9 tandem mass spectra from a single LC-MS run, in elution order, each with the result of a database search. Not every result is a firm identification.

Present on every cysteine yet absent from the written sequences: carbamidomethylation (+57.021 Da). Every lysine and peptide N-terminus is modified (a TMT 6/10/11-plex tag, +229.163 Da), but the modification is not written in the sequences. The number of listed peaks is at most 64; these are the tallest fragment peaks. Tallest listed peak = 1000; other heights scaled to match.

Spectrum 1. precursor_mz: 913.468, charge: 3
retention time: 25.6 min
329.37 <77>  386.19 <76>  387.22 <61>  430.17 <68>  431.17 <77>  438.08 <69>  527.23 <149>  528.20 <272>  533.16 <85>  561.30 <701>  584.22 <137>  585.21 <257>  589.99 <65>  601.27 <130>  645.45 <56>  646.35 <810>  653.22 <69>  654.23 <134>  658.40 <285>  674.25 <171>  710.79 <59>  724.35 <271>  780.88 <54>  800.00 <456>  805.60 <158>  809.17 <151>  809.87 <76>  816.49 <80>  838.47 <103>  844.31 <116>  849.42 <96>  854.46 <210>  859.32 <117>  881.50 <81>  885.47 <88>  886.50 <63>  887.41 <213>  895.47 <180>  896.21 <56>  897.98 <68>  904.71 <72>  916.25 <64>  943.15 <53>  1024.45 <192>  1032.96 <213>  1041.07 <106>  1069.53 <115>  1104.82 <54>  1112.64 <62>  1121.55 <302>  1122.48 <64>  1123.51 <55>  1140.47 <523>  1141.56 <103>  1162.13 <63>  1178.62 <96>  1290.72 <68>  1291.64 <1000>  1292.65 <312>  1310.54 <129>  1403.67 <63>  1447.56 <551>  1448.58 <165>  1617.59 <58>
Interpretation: GENGSP[+15.9949]GAPGAP[+15.9949]GHP[+15.9949]GPP[+15.9949]GPVGPAGK 0.45; alternatively GENGSPGAP[+15.9949]GAP[+15.9949]GHP[+15.9949]GPP[+15.9949]GPVGPAGK 0.25
Matched peaks for the leading candidate:
* 601.27 = y4
* 658.40 = y5
* 854.46 = y7
* 1024.45 = y9
* 1121.55 = y10
* 561.30 = y10++
* 1178.62 = y11
* 589.99 = y11++
* 1291.64 = y12
* 646.35 = y12++
* 800.00 = y15++
* 1032.96 = y21++
* 1162.13 = y24++
* 674.25 = b5
* 844.31 = b7
* 1140.47 = b11
* 1310.54 = b13
* 1447.56 = b14
* 724.35 = b14++
* 780.88 = b15++
* 1617.59 = b16
* 809.17 = b16++
* 943.15 = b19++
* 1041.07 = b21++
* 584.22 = y4-NH3
* 887.41 = a8
* 1069.53 = b10 or b22++
* 1141.56 = b11 isotope
* 1292.65 = y12 isotope
* 1448.58 = b14 isotope

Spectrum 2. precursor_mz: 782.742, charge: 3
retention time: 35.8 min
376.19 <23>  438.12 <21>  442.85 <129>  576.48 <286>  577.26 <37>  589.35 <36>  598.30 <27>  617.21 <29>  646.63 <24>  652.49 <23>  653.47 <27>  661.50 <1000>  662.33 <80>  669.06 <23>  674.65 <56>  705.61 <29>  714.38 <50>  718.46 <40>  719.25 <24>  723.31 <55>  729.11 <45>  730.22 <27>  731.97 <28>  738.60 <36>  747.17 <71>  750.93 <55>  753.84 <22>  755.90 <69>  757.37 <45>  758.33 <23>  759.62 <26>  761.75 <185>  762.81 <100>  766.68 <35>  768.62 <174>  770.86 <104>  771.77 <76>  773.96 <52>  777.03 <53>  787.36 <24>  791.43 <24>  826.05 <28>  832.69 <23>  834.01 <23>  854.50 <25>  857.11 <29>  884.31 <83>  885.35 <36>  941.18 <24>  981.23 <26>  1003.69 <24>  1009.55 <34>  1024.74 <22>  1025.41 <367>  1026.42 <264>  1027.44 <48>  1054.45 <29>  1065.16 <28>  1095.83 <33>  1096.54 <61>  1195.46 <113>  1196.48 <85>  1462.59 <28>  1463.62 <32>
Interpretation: VGPP[+15.9949]GSNGNP[+15.9949]GPP[+15.9949]GPP[+15.9949]GPSGK 0.65
Matched peaks:
* 376.19 = y1
* 617.21 = y4
* 787.36 = y6
* 884.31 = y7
* 442.85 = y7++
* 1054.45 = y9
* 576.48 = y10++
* 661.50 = y12++
* 718.46 = y13++
* 1009.55 = y20++
* 854.50 = b7
* 1025.41 = b9
* 1195.46 = b11
* 598.30 = b11++
* 1462.59 = b14
* 885.35 = y7 isotope
* 1026.42 = b9 isotope
* 1196.48 = b11 isotope

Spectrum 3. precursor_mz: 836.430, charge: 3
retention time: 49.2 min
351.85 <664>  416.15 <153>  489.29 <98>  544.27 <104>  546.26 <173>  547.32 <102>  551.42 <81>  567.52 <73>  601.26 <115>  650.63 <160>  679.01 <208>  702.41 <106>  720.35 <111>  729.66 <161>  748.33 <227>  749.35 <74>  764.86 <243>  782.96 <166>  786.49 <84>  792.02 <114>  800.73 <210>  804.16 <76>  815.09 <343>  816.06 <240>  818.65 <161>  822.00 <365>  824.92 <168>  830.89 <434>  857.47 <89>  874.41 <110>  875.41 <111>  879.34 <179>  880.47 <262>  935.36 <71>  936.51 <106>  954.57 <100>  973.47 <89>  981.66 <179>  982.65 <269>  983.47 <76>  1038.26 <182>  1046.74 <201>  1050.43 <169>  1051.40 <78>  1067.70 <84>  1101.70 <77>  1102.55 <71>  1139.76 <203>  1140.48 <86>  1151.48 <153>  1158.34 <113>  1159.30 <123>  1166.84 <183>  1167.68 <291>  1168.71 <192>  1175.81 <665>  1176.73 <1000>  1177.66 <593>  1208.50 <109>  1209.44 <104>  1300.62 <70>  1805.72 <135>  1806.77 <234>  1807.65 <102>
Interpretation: GEQGFMGNTGPTGAVGDRGP[+15.9949]K 0.90
Chemical formula: C100[13C]8H173N29[15N]2O35S
Matched peaks:
* 489.29 = y2
* 546.26 = y3
* 702.41 = y4
* 351.85 = y4++
* 874.41 = y6
* 973.47 = y7
* 1101.70 = y9
* 551.42 = y9++
* 650.63 = y11++
* 679.01 = y12++
* 729.66 = y13++
* 786.49 = y14++
* 815.09 = y15++
* 880.47 = y16++
* 982.65 = y18++
* 1046.74 = y19++
* 416.15 = b2
* 544.27 = b3
* 601.26 = b4
* 748.33 = b5
* 879.34 = b6
* 936.51 = b7
* 1050.43 = b8
* 1151.48 = b9
* 1208.50 = b10
* 1805.72 = b17
* 981.66 = b18++
* 857.47 = y6-NH3
* 720.35 = a5 or y13-H2O++
* 749.35 = b5 isotope
* 1051.40 = b8 isotope
* 1209.44 = b10 isotope

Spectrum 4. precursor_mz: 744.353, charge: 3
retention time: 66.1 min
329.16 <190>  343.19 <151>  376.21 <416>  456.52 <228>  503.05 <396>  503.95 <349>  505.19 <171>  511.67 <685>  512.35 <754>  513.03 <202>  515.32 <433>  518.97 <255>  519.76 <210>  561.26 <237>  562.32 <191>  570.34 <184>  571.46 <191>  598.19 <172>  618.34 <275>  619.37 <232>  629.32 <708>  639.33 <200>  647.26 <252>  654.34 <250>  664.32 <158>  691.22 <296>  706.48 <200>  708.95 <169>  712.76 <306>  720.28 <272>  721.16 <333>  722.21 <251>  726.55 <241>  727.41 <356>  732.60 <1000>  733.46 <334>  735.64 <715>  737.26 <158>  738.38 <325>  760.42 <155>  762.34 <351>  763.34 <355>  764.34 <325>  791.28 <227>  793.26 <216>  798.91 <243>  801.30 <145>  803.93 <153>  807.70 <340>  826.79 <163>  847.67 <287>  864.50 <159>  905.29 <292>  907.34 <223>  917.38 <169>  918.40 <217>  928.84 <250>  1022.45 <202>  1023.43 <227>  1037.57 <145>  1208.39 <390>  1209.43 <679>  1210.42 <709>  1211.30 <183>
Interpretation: MGGGGAMNMGDPYGSGGQK selected as M+1 0.70; alternatively MGGGGAMNMGDPYGSGGQ[+0.9840]K 0.15
Matched peaks for the leading candidate:
* 376.21 = y1
* 561.26 = y3
* 618.34 = y4
* 762.34 = y6
* 1022.45 = y8
* 511.67 = y8++
* 598.19 = y10++
* 720.28 = y12++
* 791.28 = b7
* 905.29 = b8
* 518.97 = b9++
* 1208.39 = b11
* 763.34 = b14++
* 654.34 = y11-H2O++
* 907.34 = y17++ or y7-H2O

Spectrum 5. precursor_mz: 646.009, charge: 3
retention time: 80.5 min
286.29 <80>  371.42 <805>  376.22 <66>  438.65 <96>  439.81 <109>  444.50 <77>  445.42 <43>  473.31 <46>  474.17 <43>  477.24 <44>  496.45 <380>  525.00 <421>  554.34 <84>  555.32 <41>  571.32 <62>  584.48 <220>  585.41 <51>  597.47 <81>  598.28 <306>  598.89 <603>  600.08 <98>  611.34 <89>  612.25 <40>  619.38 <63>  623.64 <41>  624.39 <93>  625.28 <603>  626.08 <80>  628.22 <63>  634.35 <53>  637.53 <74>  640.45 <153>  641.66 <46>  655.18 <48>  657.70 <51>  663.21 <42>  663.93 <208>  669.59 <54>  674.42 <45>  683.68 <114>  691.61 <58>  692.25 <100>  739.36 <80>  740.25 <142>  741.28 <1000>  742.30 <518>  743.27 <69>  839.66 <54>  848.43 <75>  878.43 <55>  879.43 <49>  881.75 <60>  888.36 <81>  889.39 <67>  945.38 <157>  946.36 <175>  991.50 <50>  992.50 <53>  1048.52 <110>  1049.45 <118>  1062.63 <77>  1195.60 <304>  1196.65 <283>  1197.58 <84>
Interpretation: AGPVGPP[+15.9949]GLGFP[+15.9949]GPP[+15.9949]GER 0.65
Matched peaks:
* 571.32 = y5
* 628.22 = y6
* 741.28 = y7
* 371.42 = y7++
* 888.36 = y8
* 945.38 = y9
* 473.31 = y9++
* 663.21 = y13++
* 692.25 = y14++
* 554.34 = b4
* 611.34 = b5
* 878.43 = b8
* 439.81 = b8++
* 991.50 = b9
* 496.45 = b9++
* 1048.52 = b10
* 525.00 = b10++
* 1195.60 = b11
* 598.28 = b11++
* 674.42 = b13-H2O++
* 555.32 = b4 isotope
* 612.25 = b5 isotope
* 742.30 = y7 isotope
* 1196.65 = b11 isotope

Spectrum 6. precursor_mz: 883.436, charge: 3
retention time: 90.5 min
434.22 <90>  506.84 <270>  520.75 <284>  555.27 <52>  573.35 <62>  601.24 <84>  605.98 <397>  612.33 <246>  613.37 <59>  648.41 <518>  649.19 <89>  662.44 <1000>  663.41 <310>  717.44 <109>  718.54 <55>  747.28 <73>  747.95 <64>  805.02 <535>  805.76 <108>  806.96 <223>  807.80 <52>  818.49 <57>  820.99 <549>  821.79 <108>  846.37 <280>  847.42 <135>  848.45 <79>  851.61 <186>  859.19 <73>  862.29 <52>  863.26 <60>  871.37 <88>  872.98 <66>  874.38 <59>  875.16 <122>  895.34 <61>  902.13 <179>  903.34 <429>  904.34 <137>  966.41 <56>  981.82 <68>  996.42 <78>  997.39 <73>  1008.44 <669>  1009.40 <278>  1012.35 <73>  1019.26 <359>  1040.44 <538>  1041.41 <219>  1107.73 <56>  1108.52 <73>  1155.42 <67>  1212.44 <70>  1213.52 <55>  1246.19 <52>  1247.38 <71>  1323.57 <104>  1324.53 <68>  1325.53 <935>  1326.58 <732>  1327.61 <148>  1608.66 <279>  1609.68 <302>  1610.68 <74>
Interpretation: GFP[+15.9949]GLEGHP[+15.9949]GLP[+15.9949]GFP[+15.9949]GPEGP[+15.9949]P[+15.9949]GPR 0.35; alternatively GFP[+15.9949]GLEGHP[+15.9949]GLP[+15.9949]GFP[+15.9949]GPEGPP[+15.9949]GP[+15.9949]R 0.35
Matched peaks for the leading candidate:
* 555.27 = y5
* 612.33 = y6
* 895.34 = y9
* 1008.44 = y10
* 1155.42 = y11
* 1212.44 = y12
* 1325.53 = y13
* 1608.66 = y16
* 805.02 = y16++
* 902.13 = y18++
* 966.41 = y19++
* 434.22 = b2
* 717.44 = b5
* 846.37 = b6
* 903.34 = b7
* 1040.44 = b8
* 520.75 = b8++
* 605.98 = b10++
* 1323.57 = b11
* 662.44 = b11++
* 747.28 = b13++
* 820.99 = b14++
* 1019.26 = b18++
* 613.37 = y6 isotope
* 718.54 = b5 isotope
* 847.42 = b6 isotope
* 904.34 = b7 isotope
* 1009.40 = y10 isotope
* 1041.41 = b8 isotope
* 1213.52 = y12 isotope
* 1324.53 = b11 isotope
* 1326.58 = y13 isotope
* 1609.68 = y16 isotope

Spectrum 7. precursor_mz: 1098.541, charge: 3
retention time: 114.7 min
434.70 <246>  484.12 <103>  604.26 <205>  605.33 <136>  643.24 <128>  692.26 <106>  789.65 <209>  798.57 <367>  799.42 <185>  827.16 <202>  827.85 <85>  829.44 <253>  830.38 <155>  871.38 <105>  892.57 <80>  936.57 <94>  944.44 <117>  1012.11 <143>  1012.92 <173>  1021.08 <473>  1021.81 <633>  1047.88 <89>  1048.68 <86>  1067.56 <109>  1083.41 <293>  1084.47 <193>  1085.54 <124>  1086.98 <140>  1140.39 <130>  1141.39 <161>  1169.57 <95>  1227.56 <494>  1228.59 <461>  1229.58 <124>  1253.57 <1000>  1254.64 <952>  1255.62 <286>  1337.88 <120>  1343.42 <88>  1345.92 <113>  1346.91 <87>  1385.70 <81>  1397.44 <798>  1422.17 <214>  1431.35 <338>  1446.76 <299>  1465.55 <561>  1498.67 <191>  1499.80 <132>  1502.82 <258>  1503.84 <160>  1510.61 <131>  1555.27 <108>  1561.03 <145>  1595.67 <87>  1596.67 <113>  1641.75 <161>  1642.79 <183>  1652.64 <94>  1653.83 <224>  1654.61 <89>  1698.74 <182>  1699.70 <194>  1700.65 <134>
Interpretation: GFP[+15.9949]GPP[+15.9949]GPDGLP[+15.9949]GSMGPP[+15.9949]GTPSVDHGFLVTR 0.70
Matched peaks:
* 692.26 = y6
* 829.44 = y7
* 944.44 = y8
* 1227.56 = y11
* 1385.70 = y13
* 1498.67 = y14
* 1595.67 = y15
* 798.57 = y15++
* 1652.64 = y16
* 827.16 = y16++
* 892.57 = y17++
* 1021.08 = y20++
* 1345.92 = y27++
* 604.26 = b4
* 871.38 = b7
* 1083.41 = b9
* 1140.39 = b10
* 1253.57 = b11
* 1510.61 = b14
* 1641.75 = b15
* 1698.74 = b16
* 1012.11 = y20-H2O++
* 830.38 = y7 isotope
* 1084.47 = b9 isotope
* 1228.59 = y11 isotope
* 1254.64 = b11 isotope
* 1499.80 = y14 isotope
* 1642.79 = b15 isotope
* 1699.70 = b16 isotope

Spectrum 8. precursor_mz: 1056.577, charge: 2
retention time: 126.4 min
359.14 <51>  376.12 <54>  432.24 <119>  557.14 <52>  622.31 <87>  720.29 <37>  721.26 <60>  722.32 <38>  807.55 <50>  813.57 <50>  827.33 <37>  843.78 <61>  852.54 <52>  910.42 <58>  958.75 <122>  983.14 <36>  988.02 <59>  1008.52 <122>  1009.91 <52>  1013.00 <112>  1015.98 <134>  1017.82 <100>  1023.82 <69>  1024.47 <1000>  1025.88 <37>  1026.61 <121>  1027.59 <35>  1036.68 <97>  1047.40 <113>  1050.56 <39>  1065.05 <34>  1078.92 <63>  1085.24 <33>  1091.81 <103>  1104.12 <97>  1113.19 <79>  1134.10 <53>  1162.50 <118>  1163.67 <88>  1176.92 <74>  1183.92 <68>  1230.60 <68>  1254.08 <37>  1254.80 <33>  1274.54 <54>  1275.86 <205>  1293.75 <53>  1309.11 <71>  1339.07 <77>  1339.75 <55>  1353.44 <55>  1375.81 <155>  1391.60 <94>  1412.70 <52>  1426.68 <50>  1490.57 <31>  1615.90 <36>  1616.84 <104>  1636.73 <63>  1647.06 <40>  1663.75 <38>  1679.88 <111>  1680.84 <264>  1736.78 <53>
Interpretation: SDPGLLTNTM[+15.9949]DVFVK selected as M+1 0.65; alternatively SDP[+15.9949]GLLTNTMDVFVK selected as M+1 0.10
Matched peaks for the leading candidate:
* 376.12 = y1
* 622.31 = y3
* 1412.70 = y10
* 1679.88 = y13
* 432.24 = b2
* 1275.86 = b10
* 1636.73 = b13
* 359.14 = y1-NH3
* 1047.40 = precursor-H2O++

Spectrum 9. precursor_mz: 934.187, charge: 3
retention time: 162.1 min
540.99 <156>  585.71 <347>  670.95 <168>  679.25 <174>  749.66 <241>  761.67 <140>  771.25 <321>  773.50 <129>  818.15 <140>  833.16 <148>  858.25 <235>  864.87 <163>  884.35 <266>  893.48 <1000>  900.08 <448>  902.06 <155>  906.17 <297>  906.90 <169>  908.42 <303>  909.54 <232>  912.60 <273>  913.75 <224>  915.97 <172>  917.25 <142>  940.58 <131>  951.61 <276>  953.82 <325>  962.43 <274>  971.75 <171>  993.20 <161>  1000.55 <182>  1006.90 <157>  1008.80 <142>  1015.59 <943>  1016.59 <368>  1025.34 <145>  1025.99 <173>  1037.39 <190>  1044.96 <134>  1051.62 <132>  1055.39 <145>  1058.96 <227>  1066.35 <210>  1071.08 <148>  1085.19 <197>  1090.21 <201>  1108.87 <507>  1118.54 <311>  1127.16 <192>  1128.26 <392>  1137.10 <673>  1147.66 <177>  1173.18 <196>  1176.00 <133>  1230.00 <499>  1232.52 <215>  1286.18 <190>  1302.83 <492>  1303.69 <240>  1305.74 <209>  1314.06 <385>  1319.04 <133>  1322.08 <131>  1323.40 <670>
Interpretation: LLEGEEN[+0.9840]RITIPVQTFSNLQIR 0.30
Matched peaks:
* 1302.83 = y11
* 893.48 = y15++
* 1108.87 = y19++
* 1173.18 = y20++
* 1230.00 = y21++
* 1137.10 = b18++
* 1314.06 = b21++
* 953.82 = b15-H2O++
* 1015.59 = b7 or y17++
* 1303.69 = y11 isotope

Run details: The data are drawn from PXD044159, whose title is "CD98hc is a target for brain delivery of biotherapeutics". The specimen is from Homo sapiens. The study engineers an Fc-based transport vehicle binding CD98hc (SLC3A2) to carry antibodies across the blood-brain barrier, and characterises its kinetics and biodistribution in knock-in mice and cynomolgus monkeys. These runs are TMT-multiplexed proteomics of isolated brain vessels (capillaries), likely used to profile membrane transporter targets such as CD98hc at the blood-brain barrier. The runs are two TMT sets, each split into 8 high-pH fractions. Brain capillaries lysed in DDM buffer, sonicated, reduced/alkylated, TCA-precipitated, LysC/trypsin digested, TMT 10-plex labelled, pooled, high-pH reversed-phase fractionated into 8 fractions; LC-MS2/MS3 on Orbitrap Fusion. enzyme=trypsin. Recorded with CID fragmentation (instrument: Orbitrap Fusion). Fragment m/z values are accurate only to about 0.5.